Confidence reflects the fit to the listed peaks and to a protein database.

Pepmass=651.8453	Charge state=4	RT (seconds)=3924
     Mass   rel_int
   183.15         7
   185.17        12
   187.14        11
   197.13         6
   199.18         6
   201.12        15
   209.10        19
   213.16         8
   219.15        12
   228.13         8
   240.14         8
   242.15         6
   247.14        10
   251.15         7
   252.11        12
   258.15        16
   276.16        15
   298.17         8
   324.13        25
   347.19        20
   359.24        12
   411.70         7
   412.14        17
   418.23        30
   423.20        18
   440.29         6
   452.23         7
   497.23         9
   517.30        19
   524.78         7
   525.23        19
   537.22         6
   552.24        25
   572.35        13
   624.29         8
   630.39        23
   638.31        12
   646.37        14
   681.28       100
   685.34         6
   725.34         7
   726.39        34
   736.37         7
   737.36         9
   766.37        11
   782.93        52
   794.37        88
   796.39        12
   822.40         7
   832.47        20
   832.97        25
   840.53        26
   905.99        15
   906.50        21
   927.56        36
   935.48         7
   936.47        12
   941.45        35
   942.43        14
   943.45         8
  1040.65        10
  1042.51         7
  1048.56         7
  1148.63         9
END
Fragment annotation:
mz,ion
276.16,y2 +EK
347.19,y3 +A
418.23,y4 +A
517.30,y5 +V
630.39,y6 +L
840.53,y8 +PI
927.56,y9 +S
1040.65,y10 +I
646.37,y13 2+ +GGH
726.39,y14 2+ +C[+57.0215]
782.93,y15 2+ +L
832.47,y16 2+ +V
905.99,y17 2+ +F
209.10,b2 +AH
324.13,b3 +D
423.20,b4 +V
552.24,b5 +E
681.28,b6 +E
794.37,b7 +I
941.45,b8 +F
258.15,y2-H2O
766.37,a7
185.17,int. VL-CO
201.12,int. IS
213.16,int. VL
219.15,int. FV-CO
242.15,int. VAA
247.14,int. FV
251.15,int. HI
252.11,int. GGH
298.17,int. ISP
412.14,int. C[+57.0215]GGH
832.97,y16 2+ isotope
906.50,y17 2+ isotope
Potential peptides:
#1 AHDVEEIFVLC[+57.0215]GGHISPILVAAEK [0.99]
Modified residues: carbamidomethylation on C11; Theoretical neutral mass: 2603.3418 Da; Precursor mass error: +4.0 ppm; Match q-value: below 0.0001; Neutral mass: 2603.352 Da

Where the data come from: Apparently 1 µg total protein injected on a Q Exactive with a 12 cm column at room temperature; acetic acid may have been used in extraction. Enzyme: trypsin. Fragmentation = HCD.